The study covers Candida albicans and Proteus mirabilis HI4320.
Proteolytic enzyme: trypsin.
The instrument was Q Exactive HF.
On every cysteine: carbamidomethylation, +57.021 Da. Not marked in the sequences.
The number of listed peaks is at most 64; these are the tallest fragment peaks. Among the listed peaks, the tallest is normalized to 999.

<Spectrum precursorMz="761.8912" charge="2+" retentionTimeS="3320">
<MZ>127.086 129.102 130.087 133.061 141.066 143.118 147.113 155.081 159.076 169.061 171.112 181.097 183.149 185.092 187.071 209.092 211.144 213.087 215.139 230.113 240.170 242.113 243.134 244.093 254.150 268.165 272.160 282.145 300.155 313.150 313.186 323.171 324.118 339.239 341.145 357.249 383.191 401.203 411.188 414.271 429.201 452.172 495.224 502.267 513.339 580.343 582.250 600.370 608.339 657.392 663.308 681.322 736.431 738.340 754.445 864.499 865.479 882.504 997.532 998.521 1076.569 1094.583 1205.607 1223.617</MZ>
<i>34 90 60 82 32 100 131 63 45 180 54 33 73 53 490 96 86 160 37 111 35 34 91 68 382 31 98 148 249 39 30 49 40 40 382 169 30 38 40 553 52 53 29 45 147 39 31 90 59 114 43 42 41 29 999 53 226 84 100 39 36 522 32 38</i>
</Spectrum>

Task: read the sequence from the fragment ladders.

The precursor ion (m/z 761.8912, charge 2+) has a neutral mass of 1521.768 Da.

y series, C-terminal end first, starting from the mass of water plus a proton (19.018):
y1 147.113: +128.095 = K
y3 357.249: +210.136 = a gap that fits L/I + P (order open)
y4 414.271: +57.022 = G
y5 513.339: +99.068 = V
y6 600.370: +87.031 = S
y7 657.392: +57.022 = G
y8 754.445: +97.053 = P
y9 882.504: +128.059 = Q
y10 997.532: +115.028 = D
y11 1094.583: +97.051 = P
y12 1223.617: +129.034 = E
Step from the last y ion to MH+: 299.16 = a gap that fits L/I + W (order open)

b ladder, read from the N-terminal end, beginning with a proton (1.007):
b? 187.071: +186.064 = a gap that fits W, or A + D, or E + G (order open)
b? 300.155: +113.084 = L/I
b? 429.201: +129.046 = E

These singly charged ions give only part of the sequence: <gap 186.064>LEPDQPGSVG<gap 210.136>K. L = Leu or Ile.

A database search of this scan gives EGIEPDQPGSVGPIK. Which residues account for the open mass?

Gap 186.064 -> EG (186.064)
Gap 210.136 -> PI (210.137)
Peptide mass: 1521.767 Da (calculated).

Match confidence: almost certain
Explained peaks:
int(PG-CO)	127.086
y1-H2O	129.102
y1-NH3	130.087
int(GI-CO)	143.118
y1	147.113
int(PG)	155.081
a2	159.076
b2-H2O	169.061
int(GI)	171.112
int(PI-CO)	183.149
int(PD-CO)	185.092
b2	187.071
int(PI)	211.144
int(PD)	213.087
int(IE-CO)	215.139
int(PGS)	242.113
int(IE)	243.134
int(DQ)	244.093
int(VGP)	254.150
int(GPI)	268.165
a3	272.160
b3-H2O	282.145
b3	300.155
y3-H2O	339.239
int(PDQ)	341.145
y3	357.249
a4	401.203
b4-H2O	411.188
y4	414.271
b4	429.201
y5	513.339
int(PDQPGS)	582.250
y6	600.370
y7	657.392
y8-H2O	736.431
y8	754.445
y9-H2O	864.499
y9-NH3	865.479
y9	882.504
y10	997.532
y11-H2O	1076.569
y11	1094.583
y12-H2O	1205.607
y12	1223.617